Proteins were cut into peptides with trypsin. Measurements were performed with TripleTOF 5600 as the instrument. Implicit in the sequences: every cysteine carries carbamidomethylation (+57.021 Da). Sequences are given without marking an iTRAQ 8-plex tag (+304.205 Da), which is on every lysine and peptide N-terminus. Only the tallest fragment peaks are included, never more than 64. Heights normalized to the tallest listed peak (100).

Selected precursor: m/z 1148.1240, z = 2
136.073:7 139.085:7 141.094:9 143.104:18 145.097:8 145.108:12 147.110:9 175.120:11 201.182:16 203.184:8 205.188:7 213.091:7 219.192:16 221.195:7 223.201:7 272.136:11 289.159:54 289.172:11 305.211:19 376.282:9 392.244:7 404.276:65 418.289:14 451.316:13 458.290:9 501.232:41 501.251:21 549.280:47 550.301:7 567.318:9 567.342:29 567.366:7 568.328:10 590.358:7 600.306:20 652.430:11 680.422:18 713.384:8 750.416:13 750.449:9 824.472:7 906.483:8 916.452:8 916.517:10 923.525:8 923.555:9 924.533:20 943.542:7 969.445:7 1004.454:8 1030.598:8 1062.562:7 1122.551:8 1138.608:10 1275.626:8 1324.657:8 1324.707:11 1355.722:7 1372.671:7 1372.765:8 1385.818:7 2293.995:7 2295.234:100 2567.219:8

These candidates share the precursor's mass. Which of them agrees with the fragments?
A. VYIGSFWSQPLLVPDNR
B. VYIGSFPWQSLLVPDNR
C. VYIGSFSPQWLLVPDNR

Answer: A
Number of matched b and y ions: 12 for A, 10 for B and 10 for C.

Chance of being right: 99%
Fragment assignments:
  175.12 y1
  289.16 y2
  501.23 y4
  600.31 y5
  713.38 y6
  923.53 y8
  1138.61 y10
  1324.71 y11
  404.28 b1
  567.34 b2
  680.42 b3
  824.47 b5
  272.14 y2-NH3
  906.48 y8-NH3
  376.28 a1
  652.43 a3
  2295.23 precursor
  136.07 Imm-Y
  305.21 cleaved tag